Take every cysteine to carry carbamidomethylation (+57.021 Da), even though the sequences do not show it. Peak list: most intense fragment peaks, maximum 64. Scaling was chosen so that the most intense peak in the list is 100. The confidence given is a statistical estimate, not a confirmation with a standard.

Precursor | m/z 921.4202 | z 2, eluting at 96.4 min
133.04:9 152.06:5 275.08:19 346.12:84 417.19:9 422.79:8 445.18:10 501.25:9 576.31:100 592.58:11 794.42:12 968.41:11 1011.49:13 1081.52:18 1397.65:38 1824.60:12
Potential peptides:
  CNAVGQMATDFAPGFQK - very likely, 90%
PTMs: only the fixed ones; Chemical formula: C79H120N22O25S2; Precursor error: +1.2 ppm; Backbone bonds with an ion: 5 of 16; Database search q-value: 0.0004; Specificity: one end was not made by the enzyme
Peak identities:
* 576.31 = y5
* 794.42 = y7 +FA
* 1397.65 = y13
* 275.08 = b2 +CN
* 346.12 = b3 +A
* 445.18 = b4 +V
* 133.04 = a1
* 417.19 = a4

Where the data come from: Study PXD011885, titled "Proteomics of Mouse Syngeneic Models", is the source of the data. This one is from Mus musculus. Experimental condition: strain: CT26; tumor type: colorectal cancer; extract: membrane-enriched fraction. The sample was digested using trypsin. Mass spectrometer Q Exactive, fragmentation HCD.